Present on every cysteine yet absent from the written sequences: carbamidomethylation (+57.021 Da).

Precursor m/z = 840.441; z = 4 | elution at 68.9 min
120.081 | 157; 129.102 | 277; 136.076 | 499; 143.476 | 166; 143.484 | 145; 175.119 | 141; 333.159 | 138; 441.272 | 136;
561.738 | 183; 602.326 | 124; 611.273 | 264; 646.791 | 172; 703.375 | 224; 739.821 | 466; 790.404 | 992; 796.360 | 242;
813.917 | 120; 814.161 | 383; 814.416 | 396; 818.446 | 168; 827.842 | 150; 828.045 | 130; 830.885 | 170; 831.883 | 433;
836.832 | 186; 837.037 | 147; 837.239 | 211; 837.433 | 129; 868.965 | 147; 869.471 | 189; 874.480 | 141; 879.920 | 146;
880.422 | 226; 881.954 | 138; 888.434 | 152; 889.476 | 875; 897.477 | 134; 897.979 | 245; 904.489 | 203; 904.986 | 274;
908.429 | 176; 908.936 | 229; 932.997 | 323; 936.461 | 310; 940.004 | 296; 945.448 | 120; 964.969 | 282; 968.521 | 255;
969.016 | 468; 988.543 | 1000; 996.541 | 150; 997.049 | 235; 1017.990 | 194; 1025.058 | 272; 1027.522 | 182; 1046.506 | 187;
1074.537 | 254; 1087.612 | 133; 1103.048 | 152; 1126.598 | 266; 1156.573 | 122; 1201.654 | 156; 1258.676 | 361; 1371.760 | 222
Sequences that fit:
  [Dimethyl]-M[Oxidation]K[Dimethyl]PGCEQFAVAADIALGGVLGNVVVSTQDIAR | 35%
Assigned peaks:
120.081 | 157 (Imm-F); 129.102 | 277 (?); 136.076 | 499 (?); 143.476 | 166 (?); 143.484 | 145 (?); 175.119 | 141 (y1); 333.159 | 138 (?); 441.272 | 136 (?);
561.738 | 183 (?); 602.326 | 124 (y5); 611.273 | 264 (?); 646.791 | 172 (?); 703.375 | 224 (y6); 739.821 | 466 (?); 790.404 | 992 (y7); 796.360 | 242 (?);
813.917 | 120 (?); 814.161 | 383 (?); 814.416 | 396 (?); 818.446 | 168 (?); 827.842 | 150 (?); 828.045 | 130 (?); 830.885 | 170 (?); 831.883 | 433 (?);
836.832 | 186 (?); 837.037 | 147 (?); 837.239 | 211 (?); 837.433 | 129 (?); 868.965 | 147 (?); 869.471 | 189 (?); 874.480 | 141 (?); 879.920 | 146 (?);
880.422 | 226 (?); 881.954 | 138 (?); 888.434 | 152 (?); 889.476 | 875 (y8); 897.477 | 134 (?); 897.979 | 245 (?); 904.489 | 203 (?); 904.986 | 274 (?);
908.429 | 176 (?); 908.936 | 229 (?); 932.997 | 323 (?); 936.461 | 310 (b18-NH3 2+); 940.004 | 296 (?); 945.448 | 120 (?); 964.969 | 282 (?); 968.521 | 255 (?);
969.016 | 468 (?); 988.543 | 1000 (y9); 996.541 | 150 (?); 997.049 | 235 (?); 1017.990 | 194 (?); 1025.058 | 272 (?); 1027.522 | 182 (?); 1046.506 | 187 (?);
1074.537 | 254 (?); 1087.612 | 133 (y10); 1103.048 | 152 (?); 1126.598 | 266 (?); 1156.573 | 122 (?); 1201.654 | 156 (y11); 1258.676 | 361 (y12); 1371.760 | 222 (y13)

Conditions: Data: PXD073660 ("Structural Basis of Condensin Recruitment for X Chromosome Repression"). The specimen is from Caenorhabditis elegans. Experimental condition: treatment: BS3 cross-linking; dose: 0.5 mM BS3; extract: in-gel trypsin digest of cross-linked bands. Digestion enzyme: trypsin. Data acquired on Orbitrap Ascend.